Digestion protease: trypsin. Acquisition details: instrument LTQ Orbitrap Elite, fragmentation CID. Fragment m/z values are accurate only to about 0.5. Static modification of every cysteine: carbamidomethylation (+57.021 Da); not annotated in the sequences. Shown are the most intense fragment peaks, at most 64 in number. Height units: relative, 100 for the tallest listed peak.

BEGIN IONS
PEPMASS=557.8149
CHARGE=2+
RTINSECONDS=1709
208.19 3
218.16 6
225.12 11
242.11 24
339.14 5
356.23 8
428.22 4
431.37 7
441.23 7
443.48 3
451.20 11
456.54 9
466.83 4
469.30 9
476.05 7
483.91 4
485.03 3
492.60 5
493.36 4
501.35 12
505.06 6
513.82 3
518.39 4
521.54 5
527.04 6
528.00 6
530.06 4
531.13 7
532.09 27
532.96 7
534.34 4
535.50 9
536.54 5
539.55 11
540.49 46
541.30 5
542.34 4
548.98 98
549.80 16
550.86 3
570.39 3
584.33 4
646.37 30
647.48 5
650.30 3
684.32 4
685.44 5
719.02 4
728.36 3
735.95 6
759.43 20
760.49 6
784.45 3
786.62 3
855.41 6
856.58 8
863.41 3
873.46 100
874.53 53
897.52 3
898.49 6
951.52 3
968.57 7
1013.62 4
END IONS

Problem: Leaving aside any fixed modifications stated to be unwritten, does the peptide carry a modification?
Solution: No, nothing to report.

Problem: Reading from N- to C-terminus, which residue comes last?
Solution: Lysine (K)

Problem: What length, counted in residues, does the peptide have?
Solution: Peptide length = 10 residues.

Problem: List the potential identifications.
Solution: LQNLNTNVAK (confidence 99%)

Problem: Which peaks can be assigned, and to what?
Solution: 218.16 -> y2 | 225.12 -> b2-17 | 242.11 -> b2 | 339.14 -> b3-17 | 356.23 -> b3 | 431.37 -> y4 | 441.23 -> a4 | 451.20 -> b4-18 | 469.30 -> b4 | 501.35 -> y9^2 | 548.98 -> prec-18^2 | 646.37 -> y6 | 647.48 -> y6+i | 684.32 -> b6 | 759.43 -> y7 | 760.49 -> y7+i | 855.41 -> y8-18 | 873.46 -> y8 | 874.53 -> y8+i | 897.52 -> b8 | 951.52 -> b9-17 | 968.57 -> b9

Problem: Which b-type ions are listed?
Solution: b2, b3, b4, b6, b8 and b9.

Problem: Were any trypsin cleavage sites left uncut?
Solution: None present.

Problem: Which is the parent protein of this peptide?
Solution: Alkaline phosphatase (ALPL, A0A8C0RC26), residues 90 to 99; the same sequence is also encoded elsewhere (other genes: 3).

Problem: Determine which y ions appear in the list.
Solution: y2, y4, y6, y7, y8 and y9.